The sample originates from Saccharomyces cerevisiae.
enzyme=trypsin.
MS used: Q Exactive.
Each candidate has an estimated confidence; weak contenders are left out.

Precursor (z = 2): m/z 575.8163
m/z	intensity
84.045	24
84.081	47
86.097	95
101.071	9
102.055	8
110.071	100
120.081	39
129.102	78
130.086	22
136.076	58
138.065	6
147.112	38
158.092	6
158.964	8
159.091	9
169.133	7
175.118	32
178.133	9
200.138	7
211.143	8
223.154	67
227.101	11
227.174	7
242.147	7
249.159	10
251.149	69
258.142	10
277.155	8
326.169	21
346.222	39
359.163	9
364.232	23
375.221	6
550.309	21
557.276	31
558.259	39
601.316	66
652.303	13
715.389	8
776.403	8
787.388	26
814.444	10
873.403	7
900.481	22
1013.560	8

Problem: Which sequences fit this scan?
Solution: {"HLLWPEVEK": "very high, 99%"}

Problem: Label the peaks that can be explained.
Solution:
mz,ion
84.045,immonium E-H2O
84.081,immonium K-NH3
86.097,immonium L/I
102.055,immonium E
110.071,immonium H
129.102,y1-H2O
130.086,y1-NH3
147.112,y1
159.091,immonium W
223.154,a2
227.101,int. PE
227.174,int. LL
251.149,b2
258.142,y2-H2O
326.169,int. PEV
346.222,b3-H2O
364.232,b3
375.221,y3
550.309,b4
601.316,y5
776.403,b6
787.388,y6
900.481,y7
1013.560,y8

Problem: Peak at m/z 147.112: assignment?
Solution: m/z: 147.112 | Ion: y1 | Description: the last residue (K), charge 1+

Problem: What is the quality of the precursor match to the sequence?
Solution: That is an error of -0.2 ppm, since the calculated m/z is 575.8164.

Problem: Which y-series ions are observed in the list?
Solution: y1, y3, y5, y6, y7 and y8.

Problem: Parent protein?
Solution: Elongator complex protein 2 (ELP2, P42935), residues 545 to 553.